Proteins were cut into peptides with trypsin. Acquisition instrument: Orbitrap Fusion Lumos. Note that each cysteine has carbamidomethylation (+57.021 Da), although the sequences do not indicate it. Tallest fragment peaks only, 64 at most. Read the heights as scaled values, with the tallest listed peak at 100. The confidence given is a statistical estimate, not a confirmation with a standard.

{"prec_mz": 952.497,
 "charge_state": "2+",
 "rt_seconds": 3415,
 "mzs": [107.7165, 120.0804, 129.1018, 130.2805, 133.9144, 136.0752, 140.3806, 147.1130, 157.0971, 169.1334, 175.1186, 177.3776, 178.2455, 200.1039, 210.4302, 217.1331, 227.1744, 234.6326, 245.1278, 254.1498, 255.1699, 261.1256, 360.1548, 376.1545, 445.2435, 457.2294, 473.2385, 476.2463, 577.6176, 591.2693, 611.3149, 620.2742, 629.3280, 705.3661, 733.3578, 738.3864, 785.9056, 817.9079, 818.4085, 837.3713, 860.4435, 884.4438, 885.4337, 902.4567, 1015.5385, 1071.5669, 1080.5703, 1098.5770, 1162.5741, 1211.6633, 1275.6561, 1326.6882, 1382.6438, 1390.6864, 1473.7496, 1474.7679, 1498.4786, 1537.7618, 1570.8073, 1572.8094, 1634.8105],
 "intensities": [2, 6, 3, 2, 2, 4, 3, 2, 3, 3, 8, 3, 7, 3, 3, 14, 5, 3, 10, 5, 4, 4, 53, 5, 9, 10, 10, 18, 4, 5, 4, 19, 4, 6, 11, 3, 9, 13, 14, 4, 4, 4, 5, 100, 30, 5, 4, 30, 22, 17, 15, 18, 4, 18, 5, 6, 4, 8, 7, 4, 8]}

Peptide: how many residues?
Length: 17 residues.

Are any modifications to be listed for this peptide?
Yes, it carries oxidation on M8.

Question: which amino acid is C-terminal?
Arginine (R)

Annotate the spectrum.
175.1186 y1 +R; 476.2463 y4 +ETA; 591.2693 y5 +D; 902.4567 y8 +PLT; 1015.5385 y9 +L; 1162.5741 y10 +M[Oxidation]; 1275.6561 y11 +I; 1390.6864 y12 +D; 1537.7618 y13 +F; 1634.8105 y14 +P; 817.9079 y14^2; 157.0971 b2 +VG; 629.3280 b6; 884.4438 y8-18; 885.4337 y8-17; 1098.5770 y10-64; 1211.6633 y11-64; 1326.6882 y12-64; 1473.7496 y13-64; 1570.8073 y14-64; 785.9056 y14-64^2; 611.3149 b6-18; 129.1018 a2; 217.1331 int. PF-28; 245.1278 int. PF; 261.1256 int. IM[Oxidation]; 360.1548 int. PFD; 376.1545 int. DIM[Oxidation]; 473.2385 int. LPFD; 620.2742 int. PFDIM[Oxidation]; 733.3578 int. PFDIM[Oxidation]L; 120.0804 imm F; 818.4085 y14^2+i

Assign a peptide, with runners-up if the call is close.
VGLPFDIM[Oxidation]LPLTDETAR 99%

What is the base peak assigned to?
The ion y8 gives the peak at m/z 902.4567; it corresponds to the last 8 residues (PLTDETAR), charge 1+.

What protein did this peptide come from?
DUF2520 domain-containing protein (PIOMA14_II_0732, A0A0T7AQ25), residues 188 to 204; number of other genes with the same peptide: 3.

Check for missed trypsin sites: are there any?
Zero.

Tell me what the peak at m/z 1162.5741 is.
The peak at m/z 1162.5741 is the ion y10, which here means the last 10 residues (MLPLTDETAR), charge 1+.